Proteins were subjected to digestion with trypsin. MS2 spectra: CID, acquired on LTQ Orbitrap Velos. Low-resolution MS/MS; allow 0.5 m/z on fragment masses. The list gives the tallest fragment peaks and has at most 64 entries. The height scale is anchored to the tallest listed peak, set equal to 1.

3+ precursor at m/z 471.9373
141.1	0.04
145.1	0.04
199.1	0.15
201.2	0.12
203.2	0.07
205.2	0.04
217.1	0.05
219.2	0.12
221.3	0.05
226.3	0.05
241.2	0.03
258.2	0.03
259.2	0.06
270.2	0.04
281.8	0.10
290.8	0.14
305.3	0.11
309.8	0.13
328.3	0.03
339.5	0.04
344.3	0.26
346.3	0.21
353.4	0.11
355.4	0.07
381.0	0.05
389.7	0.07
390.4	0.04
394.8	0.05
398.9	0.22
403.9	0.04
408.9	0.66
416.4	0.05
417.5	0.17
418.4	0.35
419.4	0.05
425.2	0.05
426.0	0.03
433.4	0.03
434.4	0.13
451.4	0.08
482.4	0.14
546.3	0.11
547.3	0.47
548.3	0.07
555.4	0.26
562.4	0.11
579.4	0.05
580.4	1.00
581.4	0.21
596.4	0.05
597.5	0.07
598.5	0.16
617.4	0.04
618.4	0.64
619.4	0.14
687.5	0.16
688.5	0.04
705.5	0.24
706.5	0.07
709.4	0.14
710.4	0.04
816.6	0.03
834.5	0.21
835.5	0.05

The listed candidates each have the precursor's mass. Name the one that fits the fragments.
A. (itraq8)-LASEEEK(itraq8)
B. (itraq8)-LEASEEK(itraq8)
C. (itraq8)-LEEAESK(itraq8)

Choice B ((itraq8)-LEASEEK(itraq8)).

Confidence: 99%
Explained peaks: 580.4: y2+, 408.9: b5-H2O++, 618.4: b3+, 547.3: b2+, 418.4: b1+, 344.3: b4-H2O++, 705.5: b4+, 398.9: y4++, 834.5: b5+, 581.4: y2+ M+1, 687.5: b4-H2O+, 482.4: b6++, 709.4: y3+, 619.4: b3+ M+1, 290.8: y2++, 434.4: y5++, 309.8: b3++, 353.4: b4++, 562.4: y2-H2O+, 451.4: y1+, 548.3: b2+ M+1, 706.5: b4+ M+1, 419.4: b1+ M+1, 835.5: b5+ M+1, 710.4: y3+ M+1, 688.5: b4-H2O+ M+1